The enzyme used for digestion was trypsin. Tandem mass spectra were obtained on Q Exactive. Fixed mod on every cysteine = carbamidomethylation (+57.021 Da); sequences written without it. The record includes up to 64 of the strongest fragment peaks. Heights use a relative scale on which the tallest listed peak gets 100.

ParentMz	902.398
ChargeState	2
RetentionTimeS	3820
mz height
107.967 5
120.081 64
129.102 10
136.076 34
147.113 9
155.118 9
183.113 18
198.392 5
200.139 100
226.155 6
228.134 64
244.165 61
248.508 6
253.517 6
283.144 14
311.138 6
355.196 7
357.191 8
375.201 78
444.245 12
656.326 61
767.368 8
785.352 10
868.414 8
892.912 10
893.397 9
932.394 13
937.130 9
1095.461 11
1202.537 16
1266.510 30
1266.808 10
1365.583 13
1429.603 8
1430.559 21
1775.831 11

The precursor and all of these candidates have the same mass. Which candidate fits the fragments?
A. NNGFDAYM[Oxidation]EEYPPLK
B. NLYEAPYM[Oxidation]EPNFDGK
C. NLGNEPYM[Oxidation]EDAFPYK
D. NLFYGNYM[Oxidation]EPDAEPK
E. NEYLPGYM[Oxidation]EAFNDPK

D
b and y ions matched in the spectrum: 1 for A, 2 for B, 2 for C, 10 for D and 2 for E.

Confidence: firm
Ion assignments: 120.081 F immonium, 129.102 y1-H2O, 136.076 Y immonium, 147.113 y1, 200.139 a2, 226.155 y2-H2O, 228.134 b2, 244.165 y2, 283.144 int(FY-CO), 311.138 int(FY), 355.196 y3-H2O, 357.191 b3-H2O, 375.201 b3, 444.245 y4, 656.326 y6, 767.368 y7-H2O, 893.397 precursor-H2O(2+), 932.394 y8, 1095.461 y9, 1202.537 y11-CH4SO, 1266.510 y11, 1429.603 y12